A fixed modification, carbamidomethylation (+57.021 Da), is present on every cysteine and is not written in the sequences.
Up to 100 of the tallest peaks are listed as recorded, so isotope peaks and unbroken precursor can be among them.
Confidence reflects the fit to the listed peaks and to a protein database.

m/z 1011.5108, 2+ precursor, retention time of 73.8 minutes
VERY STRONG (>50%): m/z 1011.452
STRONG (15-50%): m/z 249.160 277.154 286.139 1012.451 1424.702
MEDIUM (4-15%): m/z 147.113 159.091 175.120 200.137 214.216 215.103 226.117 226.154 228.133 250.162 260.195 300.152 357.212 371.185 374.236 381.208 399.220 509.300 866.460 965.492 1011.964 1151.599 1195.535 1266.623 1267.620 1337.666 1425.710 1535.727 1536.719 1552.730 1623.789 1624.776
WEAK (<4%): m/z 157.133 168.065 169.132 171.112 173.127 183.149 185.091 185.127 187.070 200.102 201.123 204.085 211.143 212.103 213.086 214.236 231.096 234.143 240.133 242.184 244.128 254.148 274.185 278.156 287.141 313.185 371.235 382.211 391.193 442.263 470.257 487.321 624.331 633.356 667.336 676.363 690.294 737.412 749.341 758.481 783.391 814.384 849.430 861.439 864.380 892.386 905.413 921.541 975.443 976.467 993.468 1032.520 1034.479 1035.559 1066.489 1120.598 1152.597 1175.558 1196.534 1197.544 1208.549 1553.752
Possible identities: {"VDALAQSADWVELDKFSK": "99%"}
Mods: none
Molecular formula: C91H140N22O30
Monoisotopic mass: 2021.0106 Da
Precursor error: -1.7 ppm
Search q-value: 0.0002
Taxon: Dreissena polymorpha
Neutral mass: 2021.007 Da
Fragment assignments:
147.113,y_1+
234.143,y_2+
381.208,y_3+
509.300,y_4+
624.331,y_5+
737.412,y_6+
866.460,y_7+
1151.599,y_9+
1266.623,y_10+
1337.666,y_11+
1424.702,y_12+
1552.730,y_13+
1623.789,y_14+
215.103,b_2+
286.139,b_3+
399.220,b_4+
470.257,b_5+
849.430,y_7-NH3+
1535.727,y_13-NH3+
667.336,b_7-H2O+
442.263,a_5+
300.152,DAL internal
313.185,LAQ internal
357.212,LDK internal
391.193,DKF internal
159.091,imm W
287.141,b_3+ M+1
382.211,y_3+ M+1
1152.597,y_9+ M+1
1267.620,y_10+ M+1
1425.710,y_12+ M+1
1536.719,y_13-NH3+ M+1

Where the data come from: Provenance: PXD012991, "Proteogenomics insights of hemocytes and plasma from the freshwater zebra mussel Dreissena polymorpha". The sample comes from Dreissena polymorpha. Proteolysis: trypsin. The peptides were measured on Q Exactive.